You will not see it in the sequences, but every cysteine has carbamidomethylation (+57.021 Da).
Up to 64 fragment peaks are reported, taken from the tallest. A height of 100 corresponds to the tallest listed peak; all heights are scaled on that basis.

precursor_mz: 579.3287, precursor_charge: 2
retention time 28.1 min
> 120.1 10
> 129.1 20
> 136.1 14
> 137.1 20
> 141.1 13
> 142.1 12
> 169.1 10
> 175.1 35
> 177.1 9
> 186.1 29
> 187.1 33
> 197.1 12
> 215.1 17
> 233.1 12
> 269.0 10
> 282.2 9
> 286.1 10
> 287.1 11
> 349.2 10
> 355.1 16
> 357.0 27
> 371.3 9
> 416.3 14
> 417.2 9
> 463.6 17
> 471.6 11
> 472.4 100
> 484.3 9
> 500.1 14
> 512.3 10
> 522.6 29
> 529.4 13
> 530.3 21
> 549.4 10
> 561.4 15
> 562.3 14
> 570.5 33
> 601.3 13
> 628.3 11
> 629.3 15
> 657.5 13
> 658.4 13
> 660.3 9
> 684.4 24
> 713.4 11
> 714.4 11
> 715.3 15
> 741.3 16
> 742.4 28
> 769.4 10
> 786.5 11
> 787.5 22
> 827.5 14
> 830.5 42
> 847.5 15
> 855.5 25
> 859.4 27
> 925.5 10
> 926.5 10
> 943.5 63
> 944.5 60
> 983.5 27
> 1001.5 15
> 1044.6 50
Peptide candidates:
- LQEELEKLR (tentative)
- QELEELKIR (doubtful)
More than one peptide fits the precursor and some of the fragments.
Marked peaks for the first candidate: [(175.1, "y1"), (416.3, "y3"), (658.4, "y5"), (787.5, "y6"), (1044.6, "y8"), (371.3, "b3"), (742.4, "b6"), (983.5, "b8"), (769.4, "y6-H2O"), (570.5, "p-H2O(2+)")]

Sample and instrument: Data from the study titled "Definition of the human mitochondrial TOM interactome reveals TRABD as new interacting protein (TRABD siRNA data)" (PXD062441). In terms of species, the sample is from Homo sapiens. The sample: strain: HEK293 Flp-In T-REx; material: whole cell lysate; medium: SILAC DMEM high glucose with 10% dialyzed FBS; time: 72 h after siRNA transfection; silac mix: TRABD siRNA versus non-targeting siRNA. Proteins were proteolysed with trypsin. MS2 spectra: HCD, acquired on Orbitrap Ascend. The fragment scans are low resolution (about ±0.5 m/z).